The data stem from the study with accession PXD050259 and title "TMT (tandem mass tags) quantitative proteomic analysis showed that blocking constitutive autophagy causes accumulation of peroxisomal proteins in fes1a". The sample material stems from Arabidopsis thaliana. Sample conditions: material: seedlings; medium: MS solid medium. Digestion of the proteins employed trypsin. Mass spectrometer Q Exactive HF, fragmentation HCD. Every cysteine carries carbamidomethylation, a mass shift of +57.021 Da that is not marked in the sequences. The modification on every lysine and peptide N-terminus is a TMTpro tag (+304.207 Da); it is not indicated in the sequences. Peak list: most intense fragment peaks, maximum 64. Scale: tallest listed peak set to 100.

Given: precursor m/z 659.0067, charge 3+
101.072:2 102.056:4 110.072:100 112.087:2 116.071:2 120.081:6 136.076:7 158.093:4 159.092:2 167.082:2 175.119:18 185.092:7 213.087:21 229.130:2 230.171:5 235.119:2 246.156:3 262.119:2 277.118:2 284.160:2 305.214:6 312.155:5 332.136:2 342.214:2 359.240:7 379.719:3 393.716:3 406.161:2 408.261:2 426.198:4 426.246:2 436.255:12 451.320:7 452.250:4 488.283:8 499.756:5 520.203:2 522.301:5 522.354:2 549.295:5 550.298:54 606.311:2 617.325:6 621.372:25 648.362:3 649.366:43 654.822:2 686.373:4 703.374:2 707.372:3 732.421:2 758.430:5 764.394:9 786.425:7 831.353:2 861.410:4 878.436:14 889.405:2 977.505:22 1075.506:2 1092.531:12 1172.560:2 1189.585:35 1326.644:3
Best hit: MNVHPDVNFEELAR - high
Elemental formula: C80[13C]7H136N22[15N]2O26S
Backbone bonds with an ion: 13 of 13
Neutral mass: 1973.998 Da
Peaks accounted for:
- y1 +R, 175.12
- y2 +A, 246.16
- y3 +L, 359.24
- y4 +E, 488.28
- y5 +E, 617.33
- y6 +F, 764.39
- y7 +N, 878.44
- y8 +V, 977.51
- y9 +D, 1092.53
- y10 +P, 1189.59
- y11 +H, 1326.64
- b1 +M, 436.26
- b2 +N, 550.30
- b3 +V, 649.37
- b4 +H, 786.43
- b4++, 393.72
- b6++ +PD, 499.76
- b7++ +V, 549.30
- b8++ +N, 606.31
- y1-NH3, 158.09
- y2-NH3, 229.13
- y3-NH3, 342.21
- y7-NH3, 861.41
- y9-NH3, 1075.51
- y10-NH3, 1172.56
- y11-H2O++, 654.82
- a1, 408.26
- a2, 522.30
- a3, 621.37
- a4, 758.43
- PD-CO internal, 185.09
- PD internal, 213.09
- HP internal, 235.12
- NF internal, 262.12
- FE internal, 277.12
- PDV internal, 312.16
- FEE internal, 406.16
- PDVN internal, 426.20
- NFEE internal, 520.20
- imm E, 102.06
- imm H, 110.07
- imm R-NH3, 112.09
- imm F, 120.08
- intact tag, 305.21